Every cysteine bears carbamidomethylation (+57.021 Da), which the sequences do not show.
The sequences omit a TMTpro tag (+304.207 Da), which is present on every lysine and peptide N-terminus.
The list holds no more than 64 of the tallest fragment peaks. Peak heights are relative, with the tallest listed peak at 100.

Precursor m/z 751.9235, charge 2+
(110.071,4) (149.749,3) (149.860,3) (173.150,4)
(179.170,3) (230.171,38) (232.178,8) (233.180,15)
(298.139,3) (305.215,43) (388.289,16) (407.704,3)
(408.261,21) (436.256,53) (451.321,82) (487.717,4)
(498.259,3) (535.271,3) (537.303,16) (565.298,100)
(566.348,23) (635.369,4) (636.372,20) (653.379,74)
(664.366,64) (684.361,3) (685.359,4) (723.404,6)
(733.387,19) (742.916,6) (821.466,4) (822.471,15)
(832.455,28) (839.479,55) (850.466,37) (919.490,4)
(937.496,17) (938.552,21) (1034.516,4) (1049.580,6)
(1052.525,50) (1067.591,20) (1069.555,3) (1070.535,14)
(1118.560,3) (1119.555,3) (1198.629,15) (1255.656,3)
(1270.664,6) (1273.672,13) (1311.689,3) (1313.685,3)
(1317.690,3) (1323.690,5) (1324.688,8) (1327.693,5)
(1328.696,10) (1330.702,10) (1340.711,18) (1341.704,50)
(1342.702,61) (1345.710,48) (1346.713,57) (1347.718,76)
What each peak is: 305.22 intact tag; 408.26 a1; 436.26 b1; 451.32 y1; 537.30 a2; 565.30 b2; 566.35 y2; 635.37 y3-H2O; 636.37 a3; 653.38 y3; 664.37 b3; 733.39 b4-H2O; 742.92 precursor-H2O++; 821.47 y5-H2O; 822.47 a5; 832.46 b5-H2O; 839.48 y5; 850.47 b5; 919.49 b6-H2O; 937.50 b6; 938.55 y6; 1034.52 b7-H2O; 1049.58 y7-H2O; 1052.53 b7; 1067.59 y7
Best candidate: MEVSVSDK
Confidence in the match: 0.99
Next best: none
Modified residues: only the fixed ones
Elemental formula: C52[13C]14H113N11[15N]4O21S
Matched intensity: 59%
Cleavages seen: 6 of 7
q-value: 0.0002
Taxon: Homo sapiens
Measured neutral mass: 1501.832 Da
Order not shown by the fragments: S4-V5

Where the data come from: Biological source: Homo sapiens. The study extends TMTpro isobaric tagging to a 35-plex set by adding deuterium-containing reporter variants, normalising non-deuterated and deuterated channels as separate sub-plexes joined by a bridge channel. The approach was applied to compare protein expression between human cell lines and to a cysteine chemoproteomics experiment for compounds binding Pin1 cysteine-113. Experimental condition: material: cells. Proteins were proteolysed with trypsin. For these spectra the fragmentation method was HCD.